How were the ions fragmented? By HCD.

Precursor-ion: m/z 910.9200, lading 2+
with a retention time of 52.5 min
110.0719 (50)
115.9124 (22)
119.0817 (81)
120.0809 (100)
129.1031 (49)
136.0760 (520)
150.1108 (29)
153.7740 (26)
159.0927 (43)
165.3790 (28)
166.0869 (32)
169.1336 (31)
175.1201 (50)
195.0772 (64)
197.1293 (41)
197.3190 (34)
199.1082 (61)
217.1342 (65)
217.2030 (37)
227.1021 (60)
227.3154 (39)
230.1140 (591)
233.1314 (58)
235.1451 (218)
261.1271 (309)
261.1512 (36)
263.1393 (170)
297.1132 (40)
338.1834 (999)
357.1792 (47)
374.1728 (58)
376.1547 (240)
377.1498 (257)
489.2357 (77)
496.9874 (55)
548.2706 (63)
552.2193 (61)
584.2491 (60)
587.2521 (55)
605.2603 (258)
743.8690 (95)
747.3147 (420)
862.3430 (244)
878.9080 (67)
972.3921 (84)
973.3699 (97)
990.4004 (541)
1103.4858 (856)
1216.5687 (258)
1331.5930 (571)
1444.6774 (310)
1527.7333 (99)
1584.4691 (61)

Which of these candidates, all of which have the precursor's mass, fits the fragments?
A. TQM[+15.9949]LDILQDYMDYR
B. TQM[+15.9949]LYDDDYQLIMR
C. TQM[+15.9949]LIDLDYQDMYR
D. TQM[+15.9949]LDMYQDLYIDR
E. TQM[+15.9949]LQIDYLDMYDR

The answer is TQM[+15.9949]LDILQDYMDYR, option A. Matched b and y ions per candidate: 13 for A, 5 for B, 9 for C, 7 for D and 6 for E.

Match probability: 99%
Fragment ions: 136.08 [Y immonium], 175.12 [y1], 230.11 [b2], 233.13 [internal M[+15.9949]L-CO], 261.13 [internal M[+15.9949]L], 338.18 [y2], 357.18 [internal LQD], 376.15 [internal M[+15.9949]LD], 377.15 [b3], 489.24 [internal M[+15.9949]LDI], 584.25 [y4], 587.25 [b5-H2O], 605.26 [b5], 747.31 [y5], 862.34 [y6], 972.39 [y7-H2O], 973.37 [y7-NH3], 990.40 [y7], 1103.49 [y8], 1216.57 [y9], 1331.59 [y10], 1444.68 [y11]